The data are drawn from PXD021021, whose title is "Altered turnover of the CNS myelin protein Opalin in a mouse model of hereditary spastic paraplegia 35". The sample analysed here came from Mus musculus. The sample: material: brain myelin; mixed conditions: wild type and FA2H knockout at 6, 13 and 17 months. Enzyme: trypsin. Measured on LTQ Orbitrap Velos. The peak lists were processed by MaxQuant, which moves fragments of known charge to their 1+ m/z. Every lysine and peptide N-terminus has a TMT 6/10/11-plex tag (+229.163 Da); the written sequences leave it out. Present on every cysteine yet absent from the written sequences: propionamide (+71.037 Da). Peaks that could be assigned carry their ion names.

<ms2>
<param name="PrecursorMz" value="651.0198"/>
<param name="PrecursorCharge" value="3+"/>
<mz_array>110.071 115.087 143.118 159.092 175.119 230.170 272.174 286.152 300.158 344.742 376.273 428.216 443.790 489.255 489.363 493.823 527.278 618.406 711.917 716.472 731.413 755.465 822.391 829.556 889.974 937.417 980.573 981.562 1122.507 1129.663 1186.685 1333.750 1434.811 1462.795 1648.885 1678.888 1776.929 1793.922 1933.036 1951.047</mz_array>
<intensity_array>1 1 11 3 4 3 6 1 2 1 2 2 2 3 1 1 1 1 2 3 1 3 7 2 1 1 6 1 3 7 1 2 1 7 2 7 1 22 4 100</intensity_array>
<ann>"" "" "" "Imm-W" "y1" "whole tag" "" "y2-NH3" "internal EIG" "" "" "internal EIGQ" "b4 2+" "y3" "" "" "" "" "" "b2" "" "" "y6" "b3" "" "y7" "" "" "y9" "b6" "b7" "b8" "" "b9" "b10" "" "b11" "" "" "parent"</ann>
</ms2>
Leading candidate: KEIGQDGFEWQR (0.99)
PTMs: only the fixed ones; Formula: C82[13C]8H137N21[15N]2O25; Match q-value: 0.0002; Stretches of unproven order: K1-E2